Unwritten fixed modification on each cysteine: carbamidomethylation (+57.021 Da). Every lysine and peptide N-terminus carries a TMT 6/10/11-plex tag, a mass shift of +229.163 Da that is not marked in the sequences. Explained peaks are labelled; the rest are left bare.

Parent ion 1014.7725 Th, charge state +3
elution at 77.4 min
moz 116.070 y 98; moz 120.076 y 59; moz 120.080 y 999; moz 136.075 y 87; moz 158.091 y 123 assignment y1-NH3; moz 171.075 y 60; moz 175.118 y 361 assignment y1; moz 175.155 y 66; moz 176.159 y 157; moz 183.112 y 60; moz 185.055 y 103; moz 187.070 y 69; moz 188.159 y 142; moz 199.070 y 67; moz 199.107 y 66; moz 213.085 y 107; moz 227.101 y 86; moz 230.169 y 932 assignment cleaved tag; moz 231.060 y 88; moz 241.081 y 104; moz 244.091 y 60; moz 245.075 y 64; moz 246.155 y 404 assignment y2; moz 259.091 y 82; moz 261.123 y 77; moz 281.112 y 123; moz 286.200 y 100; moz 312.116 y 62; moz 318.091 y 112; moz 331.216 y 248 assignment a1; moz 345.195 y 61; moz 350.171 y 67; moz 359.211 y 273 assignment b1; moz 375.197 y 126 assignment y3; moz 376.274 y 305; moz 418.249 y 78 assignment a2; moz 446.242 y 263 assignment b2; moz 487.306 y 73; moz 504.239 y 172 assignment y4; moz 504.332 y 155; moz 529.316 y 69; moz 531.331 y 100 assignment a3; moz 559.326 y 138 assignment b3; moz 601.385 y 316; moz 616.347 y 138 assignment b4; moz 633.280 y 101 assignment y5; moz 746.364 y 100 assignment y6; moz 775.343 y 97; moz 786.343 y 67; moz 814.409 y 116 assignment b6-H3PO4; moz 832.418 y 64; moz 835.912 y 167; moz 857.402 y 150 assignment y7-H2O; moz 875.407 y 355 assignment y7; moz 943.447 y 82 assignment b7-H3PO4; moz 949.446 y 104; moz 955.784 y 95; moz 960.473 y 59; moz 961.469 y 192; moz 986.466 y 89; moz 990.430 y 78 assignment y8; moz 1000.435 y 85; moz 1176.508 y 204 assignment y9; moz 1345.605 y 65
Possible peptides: {"ESLGS(ph)EEES(ph)GKDWDELEEEAR": "high"}
Calculated monoisotopic mass: 3041.2834 Da; Precursor mass error: +4.0 ppm; Matched intensity: 47%; Cleavages seen: 13 of 20; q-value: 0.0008; Source protein: FACT complex subunit SPT16 (SUPT16H, Q9Y5B9); Location: 978-998

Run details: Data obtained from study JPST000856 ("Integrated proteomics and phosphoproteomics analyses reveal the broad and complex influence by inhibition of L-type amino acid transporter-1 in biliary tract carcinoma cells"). The sample was taken from Homo sapiens. Sample conditions: strain: KKU-100; material: biliary tract cancer cells; extract: IMAC phosphopeptide enrichment. Digested with trypsin. Instrument used: Q Exactive.